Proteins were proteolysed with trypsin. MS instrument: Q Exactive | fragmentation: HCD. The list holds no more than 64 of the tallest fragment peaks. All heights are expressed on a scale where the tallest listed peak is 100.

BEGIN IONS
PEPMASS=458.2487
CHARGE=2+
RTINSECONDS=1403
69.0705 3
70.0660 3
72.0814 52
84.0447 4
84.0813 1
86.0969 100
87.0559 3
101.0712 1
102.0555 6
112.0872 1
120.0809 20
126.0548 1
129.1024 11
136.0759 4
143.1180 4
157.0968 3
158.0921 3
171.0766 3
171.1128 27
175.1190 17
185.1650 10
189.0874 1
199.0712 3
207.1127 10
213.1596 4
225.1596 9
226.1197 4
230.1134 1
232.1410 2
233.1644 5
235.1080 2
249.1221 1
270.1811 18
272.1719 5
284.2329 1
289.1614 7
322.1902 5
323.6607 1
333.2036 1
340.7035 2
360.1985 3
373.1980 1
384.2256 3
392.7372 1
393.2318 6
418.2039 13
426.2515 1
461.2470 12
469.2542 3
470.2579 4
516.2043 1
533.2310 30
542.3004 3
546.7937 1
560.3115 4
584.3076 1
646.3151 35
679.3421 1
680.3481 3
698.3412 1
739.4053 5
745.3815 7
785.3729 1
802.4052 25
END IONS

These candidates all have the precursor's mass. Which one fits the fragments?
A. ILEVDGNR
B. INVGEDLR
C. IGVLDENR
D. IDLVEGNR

Option: C; peptide: IGVLDENR. Ion types: b and y; matched: 3 for A, 3 for B, 11 for C and 3 for D.

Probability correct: 99%
Matched peaks: 175.1190 -> y1 +R; 289.1614 -> y2 +N; 418.2039 -> y3 +E; 533.2310 -> y4 +D; 646.3151 -> y5 +L; 323.6607 -> y5^2+; 745.3815 -> y6 +V; 373.1980 -> y6^2+; 802.4052 -> y7 +G; 171.1128 -> b2 +IG; 270.1811 -> b3 +V; 158.0921 -> y1-NH3; 516.2043 -> y4-NH3; 785.3729 -> y7-NH3; 143.1180 -> a2; 129.1024 -> GV-CO internal; 157.0968 -> GV internal; 185.1650 -> VL-CO internal; 213.1596 -> VL internal; 72.0814 -> imm. V; 84.0447 -> imm. E-H2O; 86.0969 -> imm. L/I; 87.0559 -> imm. N; 102.0555 -> imm. E; 112.0872 -> imm. R-NH3